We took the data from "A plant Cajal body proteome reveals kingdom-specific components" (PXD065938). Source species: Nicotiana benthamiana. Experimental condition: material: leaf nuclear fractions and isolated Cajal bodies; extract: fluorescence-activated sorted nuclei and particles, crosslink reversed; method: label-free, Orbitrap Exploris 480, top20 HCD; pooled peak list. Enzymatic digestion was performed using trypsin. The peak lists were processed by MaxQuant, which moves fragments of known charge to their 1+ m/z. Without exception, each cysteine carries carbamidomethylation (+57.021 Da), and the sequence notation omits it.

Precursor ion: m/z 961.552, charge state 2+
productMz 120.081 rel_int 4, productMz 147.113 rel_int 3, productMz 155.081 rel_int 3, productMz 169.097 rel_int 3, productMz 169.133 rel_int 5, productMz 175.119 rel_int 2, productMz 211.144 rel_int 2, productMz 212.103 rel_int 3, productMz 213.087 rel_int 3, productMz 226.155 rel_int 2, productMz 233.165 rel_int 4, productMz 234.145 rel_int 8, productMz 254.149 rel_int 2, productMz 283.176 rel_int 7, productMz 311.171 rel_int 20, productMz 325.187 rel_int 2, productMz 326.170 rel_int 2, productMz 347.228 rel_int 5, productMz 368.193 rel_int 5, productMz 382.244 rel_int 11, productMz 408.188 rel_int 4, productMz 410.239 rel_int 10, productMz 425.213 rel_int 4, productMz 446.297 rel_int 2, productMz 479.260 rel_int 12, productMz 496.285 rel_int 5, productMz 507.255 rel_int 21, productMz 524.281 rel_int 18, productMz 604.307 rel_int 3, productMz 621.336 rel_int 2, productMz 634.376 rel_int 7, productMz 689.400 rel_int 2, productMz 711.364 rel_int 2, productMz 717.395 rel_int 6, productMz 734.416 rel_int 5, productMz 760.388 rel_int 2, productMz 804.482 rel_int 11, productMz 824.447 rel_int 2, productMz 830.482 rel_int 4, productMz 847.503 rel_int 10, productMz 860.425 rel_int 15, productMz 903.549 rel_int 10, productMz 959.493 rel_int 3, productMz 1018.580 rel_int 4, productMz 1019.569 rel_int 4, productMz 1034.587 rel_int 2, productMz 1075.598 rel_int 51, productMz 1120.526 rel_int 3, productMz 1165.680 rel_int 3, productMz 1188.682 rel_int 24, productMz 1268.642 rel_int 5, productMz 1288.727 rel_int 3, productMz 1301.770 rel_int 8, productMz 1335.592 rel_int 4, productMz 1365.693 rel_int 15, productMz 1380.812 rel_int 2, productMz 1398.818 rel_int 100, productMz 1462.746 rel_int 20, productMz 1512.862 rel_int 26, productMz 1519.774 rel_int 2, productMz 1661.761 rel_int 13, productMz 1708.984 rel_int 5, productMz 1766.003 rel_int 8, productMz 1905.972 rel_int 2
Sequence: VGGPVNPLLGDVGLSTVISK (prob. 0.99)
Bond coverage: 16 of 19
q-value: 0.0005
Measured neutral mass: 1921.089 Da
Assignments: 1398.818 y14; 1075.598 y11; 1512.862 y15; 1188.682 y12; 507.255 b6-NH3; 311.171 b4; 524.281 b6; 382.244 a5; 804.482 y8; 847.503 b9; 410.239 b5; 903.549 y9; 234.145 y2; 1301.770 y13; 1766.003 y18; 283.176 a4; 634.376 y6; 717.395 b8-NH3; 347.228 y3; 734.416 b8; 496.285 a6; 1708.984 y17; 368.193 internal GPVN; 830.482 b9-NH3; 1018.580 y10; 1288.727 b14; 147.113 y1; 155.081 internal GP; 212.103 internal NP; 604.307 b7-NH3; 621.336 b7; 211.144 internal PL; 446.297 y4; 254.149 internal GPV; 325.187 internal NPL; 1380.812 y14-H2O